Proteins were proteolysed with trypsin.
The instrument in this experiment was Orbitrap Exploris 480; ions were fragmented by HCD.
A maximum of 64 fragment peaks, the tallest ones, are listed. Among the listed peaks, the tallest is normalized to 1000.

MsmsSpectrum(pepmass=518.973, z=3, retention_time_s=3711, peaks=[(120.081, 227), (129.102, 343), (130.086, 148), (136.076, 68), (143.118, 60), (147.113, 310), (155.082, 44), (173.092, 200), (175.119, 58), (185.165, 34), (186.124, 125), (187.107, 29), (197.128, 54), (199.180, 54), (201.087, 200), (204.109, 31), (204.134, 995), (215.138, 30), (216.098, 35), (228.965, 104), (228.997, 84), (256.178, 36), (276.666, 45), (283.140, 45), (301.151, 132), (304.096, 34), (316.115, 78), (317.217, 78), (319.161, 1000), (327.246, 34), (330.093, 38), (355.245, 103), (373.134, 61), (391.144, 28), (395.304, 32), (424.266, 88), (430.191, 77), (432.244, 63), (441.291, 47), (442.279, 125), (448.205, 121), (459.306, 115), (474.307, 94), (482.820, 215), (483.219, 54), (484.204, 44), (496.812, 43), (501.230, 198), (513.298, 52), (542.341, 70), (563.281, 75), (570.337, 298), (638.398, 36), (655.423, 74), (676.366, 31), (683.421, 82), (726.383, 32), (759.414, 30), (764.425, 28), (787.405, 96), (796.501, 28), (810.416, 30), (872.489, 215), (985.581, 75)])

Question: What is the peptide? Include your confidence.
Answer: RVVSQLLT[Dehydrated]LMDGIK (fairly confident)

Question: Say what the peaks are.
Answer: b2-NH3^2 (120.081), y1-H2O (129.102), y1-NH3 (130.086), y1 (147.113), b2 (256.178), b5-H2O^2 (276.666), internal MDG (304.096), y3 (317.217), a3 (327.246), b3 (355.245), b4-H2O (424.266), y4 (432.244), b4 (442.279), b9^2 (496.812), parent-NH3^3 (513.298), a5 (542.341), y5 (563.281), b5 (570.337), a6 (655.423), y6 (676.366), b6 (683.421), y7 (759.414), b7 (796.501), y8 (872.489), y9 (985.581)

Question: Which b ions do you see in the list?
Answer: b2, b3, b4, b5, b6, b7 and b9.

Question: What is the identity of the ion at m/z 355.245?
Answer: Peak at m/z 355.245, assigned b3: the first 3 residues (RVV), charge 1+.

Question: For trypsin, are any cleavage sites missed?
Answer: Yes: after R1 (1 in all).

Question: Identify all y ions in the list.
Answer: y1, y3, y4, y5, y6, y7, y8 and y9.